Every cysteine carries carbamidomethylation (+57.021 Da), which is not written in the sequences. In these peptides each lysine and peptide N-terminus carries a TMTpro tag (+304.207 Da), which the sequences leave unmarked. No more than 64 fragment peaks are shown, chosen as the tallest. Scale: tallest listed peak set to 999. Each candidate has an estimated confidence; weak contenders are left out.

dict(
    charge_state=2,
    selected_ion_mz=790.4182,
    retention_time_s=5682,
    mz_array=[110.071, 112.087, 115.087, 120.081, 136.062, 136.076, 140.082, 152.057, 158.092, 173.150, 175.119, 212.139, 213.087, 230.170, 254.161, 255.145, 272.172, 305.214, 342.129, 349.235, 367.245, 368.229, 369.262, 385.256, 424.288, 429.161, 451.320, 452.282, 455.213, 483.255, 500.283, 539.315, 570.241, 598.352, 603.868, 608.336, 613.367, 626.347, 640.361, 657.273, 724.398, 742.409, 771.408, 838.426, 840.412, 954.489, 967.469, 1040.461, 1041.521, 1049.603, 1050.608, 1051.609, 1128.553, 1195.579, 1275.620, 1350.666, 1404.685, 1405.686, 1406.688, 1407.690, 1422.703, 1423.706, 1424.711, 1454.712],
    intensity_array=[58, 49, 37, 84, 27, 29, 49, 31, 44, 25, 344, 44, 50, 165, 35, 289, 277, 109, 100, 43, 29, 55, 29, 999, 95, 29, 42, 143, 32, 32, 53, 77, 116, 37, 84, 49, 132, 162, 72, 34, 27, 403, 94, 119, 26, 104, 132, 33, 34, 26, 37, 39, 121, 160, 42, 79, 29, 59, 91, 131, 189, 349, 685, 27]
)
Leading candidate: FSSPDEIDLPR [almost certain]
Error: +0.3 ppm; Matched intensity: 63%; Organism: Homo sapiens; Neutral mass: 1578.822 Da; Order taken from the database: P4-D5
Interpreted peaks:
- 175.119: y1 +R
- 272.172: y2 +P
- 385.256: y3 +L
- 500.283: y4 +D
- 613.367: y5 +I
- 742.409: y6 +E
- 954.489: y8 +PD
- 1041.521: y9 +S
- 1128.553: y10 +S
- 452.282: b1 +F
- 539.315: b2 +S
- 626.347: b3 +S
- 838.426: b5 +PD
- 967.469: b6 +E
- 1195.579: b8 +ID
- 158.092: y1-NH3
- 254.161: y2-H2O
- 255.145: y2-NH3
- 367.245: y3-H2O
- 368.229: y3-NH3
- 483.255: y4-NH3
- 724.398: y6-H2O
- 840.412: y7-NH3
- 608.336: b3-H2O
- 424.288: a1
- 598.352: a3
- 213.087: internal PD
- 342.129: internal PDE
- 429.161: internal SPDE
- 455.213: internal PDEI
- 570.241: internal PDEID
- 112.087: imm R-NH3
- 120.081: imm F
- 305.214: tag ion

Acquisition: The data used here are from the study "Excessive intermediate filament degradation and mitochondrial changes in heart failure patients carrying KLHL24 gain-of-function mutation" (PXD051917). Sample from Homo sapiens. The study asks how a gain-of-function mutation in the ubiquitin ligase adaptor KLHL24 causes heart failure. It compares patient-derived induced pluripotent stem cell cardiomyocytes carrying the mutation with gene-repaired isogenic controls by TMT proteomics, and patient left ventricle tissue with control tissue by label-free proteomics. Cleaved with trypsin. Fragmentation: HCD; instrument: Orbitrap Exploris 480.